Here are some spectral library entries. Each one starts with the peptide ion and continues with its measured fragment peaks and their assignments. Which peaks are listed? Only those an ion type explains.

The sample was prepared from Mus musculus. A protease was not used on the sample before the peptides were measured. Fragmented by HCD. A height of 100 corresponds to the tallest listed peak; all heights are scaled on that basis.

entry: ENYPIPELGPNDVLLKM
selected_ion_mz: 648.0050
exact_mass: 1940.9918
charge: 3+
x: [136.076, 150.059, 226.083, 244.093, 278.154, 302.197, 327.131, 340.188, 384.153, 389.147, 391.238, 407.157, 437.241, 465.261, 486.200, 487.184, 504.323, 617.295, 663.362, 843.390, 929.516, 986.537, 1099.622]
height: [90, 21, 36, 58, 100, 26, 25, 32, 16, 25, 19, 25, 27, 44, 18, 19, 20, 28, 23, 16, 29, 40, 20]
annotation: ["imm. Y", "y1", "b2-H2O", "b2", "y2", "y5²⁺", "int(PND)", "int(IPE)", "int(GPND)", "b3-H2O", "y3", "b3", "int(PIPE)", "y8²⁺", "b4-H2O", "b4-NH3", "y4", "b5", "y12²⁺", "b7", "y8", "y9", "y10"]
Confidence in the match: 99%

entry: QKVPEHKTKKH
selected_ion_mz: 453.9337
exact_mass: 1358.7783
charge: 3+
x: [110.072, 138.066, 156.077, 227.103, 230.150, 239.150, 240.135, 257.197, 266.161, 284.172, 321.208, 338.219, 339.203, 351.190, 356.230, 358.245, 364.162, 389.738, 415.238, 436.258, 447.930, 486.340, 492.257, 493.781, 495.305, 502.786, 513.315, 529.809, 552.320, 564.315, 565.299, 593.857, 594.348, 602.863, 623.400, 641.410, 701.375, 721.400, 778.468]
height: [48, 3, 100, 4, 6, 20, 32, 3, 7, 4, 5, 8, 28, 7, 4, 7, 5, 25, 7, 5, 67, 4, 10, 6, 3, 57, 11, 3, 18, 5, 3, 14, 11, 6, 6, 7, 3, 5, 3]
annotation: ["imm. H", "y1-H2O", "y1", "int(PE)", "int(KT)", "b2-H2O", "b2-NH3", "int(KK)", "y2-H2O", "y2", "y5²⁺", "b3-H2O", "b3-NH3", "b6-H2O²⁺", "b3", "int(KTK)", "int(PEH)", "y6²⁺", "b7-H2O²⁺", "b4-NH3", "p-H2O³⁺", "int(KTKK)", "int(PEHK)", "y8-H2O²⁺", "y4-H2O", "y8²⁺", "y4", "b9-H2O²⁺", "y9²⁺", "b5-H2O", "b5-NH3", "b10-H2O²⁺", "b10-NH3²⁺", "b10²⁺", "y5-H2O", "y5", "b6-H2O", "int(PEHKTK)", "y6"]
Confidence in the match: 99%